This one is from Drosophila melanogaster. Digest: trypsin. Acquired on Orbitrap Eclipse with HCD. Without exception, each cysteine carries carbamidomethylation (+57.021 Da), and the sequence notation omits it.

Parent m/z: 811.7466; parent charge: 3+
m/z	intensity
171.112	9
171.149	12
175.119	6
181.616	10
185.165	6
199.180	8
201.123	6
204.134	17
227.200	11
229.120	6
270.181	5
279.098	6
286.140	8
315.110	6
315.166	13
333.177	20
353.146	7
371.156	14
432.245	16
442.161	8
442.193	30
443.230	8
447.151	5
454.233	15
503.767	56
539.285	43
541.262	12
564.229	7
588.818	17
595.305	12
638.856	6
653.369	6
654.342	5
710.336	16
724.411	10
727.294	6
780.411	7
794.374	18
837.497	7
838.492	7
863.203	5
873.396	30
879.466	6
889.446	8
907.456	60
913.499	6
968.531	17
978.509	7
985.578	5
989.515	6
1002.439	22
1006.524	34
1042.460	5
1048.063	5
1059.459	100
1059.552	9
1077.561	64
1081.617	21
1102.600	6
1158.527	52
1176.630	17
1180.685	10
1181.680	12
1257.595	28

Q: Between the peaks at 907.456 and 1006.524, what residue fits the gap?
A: Peak-to-peak difference 99.068; matches valine (V), residue mass 99.068.

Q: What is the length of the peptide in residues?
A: 22 residues in total.

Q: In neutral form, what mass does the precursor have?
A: Mass (neutral) 2432.218 Da, computed as (m/z − 1.00728) × 3.

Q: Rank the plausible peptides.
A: TPIMSTYLVAVVVGEYDYVEGK
Match confidence: 99%

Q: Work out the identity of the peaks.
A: 171.112: a2, 201.123: internal VE-CO, 204.134: y2, 229.120: internal VE, 270.181: internal VAV, 279.098: internal YD, 286.140: internal VGE, 315.166: y3-H2O, 333.177: y3, 432.245: y4, 442.161: internal YDY, 443.230: b4, 595.305: y5, 710.336: y6, 794.374: b7, 873.396: y7, 879.466: a8, 889.446: b8-H2O, 907.456: b8, 1002.439: y8, 1006.524: b9, 1059.459: y9, 1059.552: b10-H2O, 1077.561: b10, 1158.527: y10, 1176.630: b11, 1257.595: y11

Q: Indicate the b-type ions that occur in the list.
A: b4, b7, b8, b9, b10 and b11.